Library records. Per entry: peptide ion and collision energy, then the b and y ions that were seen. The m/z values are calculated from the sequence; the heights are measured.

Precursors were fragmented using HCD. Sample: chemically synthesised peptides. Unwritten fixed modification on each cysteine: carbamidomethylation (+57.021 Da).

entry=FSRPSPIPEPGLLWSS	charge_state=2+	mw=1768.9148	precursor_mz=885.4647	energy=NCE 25
M/Z | int (%) | Annotation
--- | --- | ---
193.08 | 5.5 | y2
379.16 | 23.6 | y3
391.21 | 5.3 | b3
492.25 | 4.1 | y4
506.27 | 0.8 | b9 2+
554.79 | 0.7 | b10 2+
575.29 | 10.1 | b5
583.30 | 6.0 | b11 2+
605.33 | 1.0 | y5
639.85 | 26.9 | b12 2+
696.39 | 27.1 | b13 2+
759.40 | 45.3 | y7
768.41 | 1.3 | y14 2+
785.43 | 100.0 | b7
789.43 | 39.4 | b14 2+
811.93 | 1.6 | y15 2+
832.94 | 18.0 | b15 2+
882.48 | 2.0 | b8
888.45 | 1.2 | y8
985.50 | 36.6 | y9
1011.53 | 58.8 | b9
1098.58 | 1.0 | y10
1108.58 | 1.2 | b10
1165.60 | 9.6 | b11
1195.64 | 2.8 | y11
1278.68 | 33.1 | b12
1379.72 | 1.7 | y13
1391.77 | 75.5 | b13
1535.82 | 1.4 | y14
1577.85 | 3.6 | b14

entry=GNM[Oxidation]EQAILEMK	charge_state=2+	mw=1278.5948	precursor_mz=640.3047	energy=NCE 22
M/Z | int (%) | Annotation
--- | --- | ---
147.11 | 15.3 | y1
278.15 | 37.9 | y2
319.11 | 13.8 | b3
407.20 | 39.1 | y3
520.28 | 72.8 | y4
554.77 | 100.0 | y9 2+
633.36 | 37.6 | y5
647.25 | 9.2 | b6
704.40 | 44.1 | y6
760.33 | 12.4 | b7
832.46 | 38.5 | y7
873.41 | 9.9 | b8
961.50 | 69.5 | y8
1002.46 | 11.7 | b9
1108.54 | 12.0 | y9

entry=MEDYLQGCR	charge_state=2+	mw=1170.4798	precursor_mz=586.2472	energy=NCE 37
M/Z | int (%) | Annotation
--- | --- | ---
175.12 | 39.8 | y1
261.09 | 37.6 | b2
335.15 | 7.8 | y2
376.12 | 56.0 | b3
392.17 | 53.3 | y3
520.23 | 68.2 | y4
539.18 | 3.2 | b4
633.31 | 66.9 | y5
796.38 | 79.5 | y6
911.40 | 100.0 | y7
1040.45 | 40.3 | y8

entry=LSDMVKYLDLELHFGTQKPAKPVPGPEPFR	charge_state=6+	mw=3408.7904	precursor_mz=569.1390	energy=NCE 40
M/Z | int (%) | Annotation
--- | --- | ---
175.12 | 29.8 | y1
201.12 | 20.1 | b2
210.12 | 7.4 | y3 2+
316.15 | 10.5 | b3
322.19 | 8.4 | y2
323.17 | 16.6 | y5 2+
400.21 | 20.5 | y7 2+
419.24 | 100.0 | y3
447.19 | 2.5 | b4
498.27 | 4.4 | y9 2+
546.26 | 1.7 | b5
548.28 | 14.3 | y4
645.34 | 21.1 | y5
702.36 | 35.7 | y6
739.39 | 1.6 | b19 3+
774.44 | 1.1 | y14 2+
779.40 | 1.8 | b13 2+
799.41 | 35.5 | y7
898.48 | 2.2 | y8
955.52 | 1.4 | y25 3+
995.53 | 17.4 | y9
995.54 | 17.4 | y18 2+
1065.53 | 2.0 | b9
1291.72 | 2.1 | y12

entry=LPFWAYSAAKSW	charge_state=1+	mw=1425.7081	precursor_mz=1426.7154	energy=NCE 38
M/Z | int (%) | Annotation
--- | --- | ---
205.10 | 9.8 | y1
211.14 | 100.0 | b2
292.13 | 14.4 | y2
358.21 | 77.3 | b3
420.22 | 17.4 | y3
491.26 | 6.0 | y4
544.29 | 29.5 | b4
562.30 | 3.2 | y5
615.33 | 26.7 | b5
649.33 | 3.3 | y6
778.39 | 6.0 | b6
865.42 | 3.6 | b7